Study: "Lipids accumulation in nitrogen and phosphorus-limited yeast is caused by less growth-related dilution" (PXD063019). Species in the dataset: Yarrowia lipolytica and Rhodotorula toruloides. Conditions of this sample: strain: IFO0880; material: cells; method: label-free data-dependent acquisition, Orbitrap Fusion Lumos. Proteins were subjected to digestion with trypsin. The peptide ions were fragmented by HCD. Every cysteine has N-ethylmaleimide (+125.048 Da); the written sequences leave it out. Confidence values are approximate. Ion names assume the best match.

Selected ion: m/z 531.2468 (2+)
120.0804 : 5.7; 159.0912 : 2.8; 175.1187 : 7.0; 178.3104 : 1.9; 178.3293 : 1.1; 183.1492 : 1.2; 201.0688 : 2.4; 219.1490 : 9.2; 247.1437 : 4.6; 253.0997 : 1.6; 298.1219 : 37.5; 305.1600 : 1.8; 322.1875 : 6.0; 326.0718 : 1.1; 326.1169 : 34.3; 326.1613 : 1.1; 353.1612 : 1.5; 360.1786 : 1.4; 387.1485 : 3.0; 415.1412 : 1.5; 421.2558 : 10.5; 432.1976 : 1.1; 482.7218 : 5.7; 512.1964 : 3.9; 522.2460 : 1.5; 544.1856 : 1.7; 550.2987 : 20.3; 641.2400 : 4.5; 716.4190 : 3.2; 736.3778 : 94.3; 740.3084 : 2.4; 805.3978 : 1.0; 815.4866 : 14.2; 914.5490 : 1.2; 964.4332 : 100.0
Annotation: 120.0804 imm. F, 159.0912 imm. W, 175.1187 y1, 219.1490 internal VF-CO, 247.1437 internal VF, 298.1219 a2, 305.1600 y2-NH3, 322.1875 y2, 326.1169 b2, 360.1786 y5-NH3 2+, 387.1485 internal CW-CO, 415.1412 internal CW, 421.2558 y3, 482.7218 y6 2+, 512.1964 b3, 522.2460 prec-H2O 2+, 544.1856 internal CWE, 550.2987 y4, 641.2400 b4, 736.3778 y5, 740.3084 b5, 964.4332 y6
Rank 1: PCWEVFR [firm]
Modifications: only the fixed ones; Elemental formula: C50H68N12O12S; Calculated mass: 1060.4800 Da; Precursor mass error: -0.9 ppm; Matched intensity: 92%; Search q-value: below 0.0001